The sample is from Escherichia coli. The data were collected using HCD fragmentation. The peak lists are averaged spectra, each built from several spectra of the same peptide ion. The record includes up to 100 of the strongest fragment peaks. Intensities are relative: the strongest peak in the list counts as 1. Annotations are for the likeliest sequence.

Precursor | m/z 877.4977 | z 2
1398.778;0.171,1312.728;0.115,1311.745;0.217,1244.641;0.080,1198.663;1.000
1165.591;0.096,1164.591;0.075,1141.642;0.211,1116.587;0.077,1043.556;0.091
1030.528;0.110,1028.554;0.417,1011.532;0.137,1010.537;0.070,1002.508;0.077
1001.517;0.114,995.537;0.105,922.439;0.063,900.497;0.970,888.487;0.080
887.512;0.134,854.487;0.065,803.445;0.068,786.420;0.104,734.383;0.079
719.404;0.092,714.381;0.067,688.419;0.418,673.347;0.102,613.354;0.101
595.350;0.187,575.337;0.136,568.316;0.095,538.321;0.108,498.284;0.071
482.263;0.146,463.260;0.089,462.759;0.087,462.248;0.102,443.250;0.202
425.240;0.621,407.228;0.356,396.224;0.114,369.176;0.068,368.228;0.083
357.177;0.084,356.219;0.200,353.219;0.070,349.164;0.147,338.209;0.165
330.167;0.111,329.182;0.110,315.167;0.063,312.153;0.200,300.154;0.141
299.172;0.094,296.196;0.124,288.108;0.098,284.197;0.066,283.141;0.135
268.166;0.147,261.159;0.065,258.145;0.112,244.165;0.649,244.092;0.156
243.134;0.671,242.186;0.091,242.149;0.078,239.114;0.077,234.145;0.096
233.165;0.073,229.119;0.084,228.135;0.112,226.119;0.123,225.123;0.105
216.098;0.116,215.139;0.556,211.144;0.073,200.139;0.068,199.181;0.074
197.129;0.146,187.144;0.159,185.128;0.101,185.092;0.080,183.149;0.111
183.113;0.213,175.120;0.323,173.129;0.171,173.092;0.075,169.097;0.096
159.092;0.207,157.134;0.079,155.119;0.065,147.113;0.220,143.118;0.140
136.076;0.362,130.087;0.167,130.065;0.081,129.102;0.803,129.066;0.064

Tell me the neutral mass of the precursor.
Evaluating 2 × (m/z − 1.00728) gives 1752.981 Da.

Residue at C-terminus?
R, arginine.

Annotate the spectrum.
y1 = 175.120 | a2 = 215.139 | b2-H2O = 225.123 | QP internal = 226.119 | DI internal = 229.119 | IQ internal = 242.149 | b2 = 243.134 | SIG internal = 258.145 | IGI internal = 284.197 | GIQ internal = 299.172 | b3-H2O = 338.209 | y2 = 349.164 | b3 = 356.219 | GIQP internal = 396.224 | b4-H2O = 425.240 | b4 = 443.250 | y3 = 462.248 | b5-H2O = 538.321 | y4 = 575.337 | b6-H2O = 595.350 | b6 = 613.354 | y5 = 688.419 | y6-NH3 = 786.420 | y6 = 803.445 | y7 = 900.497 | y8-H2O = 1010.537 | y8-NH3 = 1011.532 | y8 = 1028.554 | y9 = 1141.642 | y10 = 1198.663 | y11 = 1311.745 | y11 13C = 1312.728 | y12 = 1398.778

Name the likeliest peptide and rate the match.
ELLSIGIQPDILIC(+71.04)R
Certainty: very high

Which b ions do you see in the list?
b2, b3, b4 and b6.

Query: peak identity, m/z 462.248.
m/z 462.248: y3, the last 3 residues (ICR), charge 1+.